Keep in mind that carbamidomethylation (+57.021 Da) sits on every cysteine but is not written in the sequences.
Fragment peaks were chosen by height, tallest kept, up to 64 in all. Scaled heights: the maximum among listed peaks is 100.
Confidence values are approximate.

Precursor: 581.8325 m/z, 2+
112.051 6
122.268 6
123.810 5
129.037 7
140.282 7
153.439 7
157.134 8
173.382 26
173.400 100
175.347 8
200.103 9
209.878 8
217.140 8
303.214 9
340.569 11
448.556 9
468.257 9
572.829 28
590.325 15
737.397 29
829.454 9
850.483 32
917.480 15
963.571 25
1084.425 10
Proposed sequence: QAILFATDRK
ID confidence: very high, 99%
Modifications: none
Formula: C52H87N15O15
Backbone bonds with an ion: 5 of 9
Protein: Heme-binding protein A (hbpA, A0A0D8FTQ9)
Observed mass: 1161.650 Da
Residues whose order the peaks leave open: Q1-A2, A6-D8, R9-K10
Annotated peaks: b2 200.10 | y2 303.21 | parent-H2O++ 572.83 | y5 590.33 | y6 737.40 | y7 850.48 | y8 963.57

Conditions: Sample from Ferrimicrobium acidiphilum DSM 19497. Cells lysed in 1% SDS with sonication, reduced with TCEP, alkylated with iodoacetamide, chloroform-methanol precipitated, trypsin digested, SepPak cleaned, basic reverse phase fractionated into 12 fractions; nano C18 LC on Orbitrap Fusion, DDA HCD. Experimental condition: run type: fraction series; strain: DSM 19497; material: cells; fraction: basic reverse phase fraction 01. enzyme=trypsin. Instrument used: Orbitrap Fusion. Fragmentation used: HCD.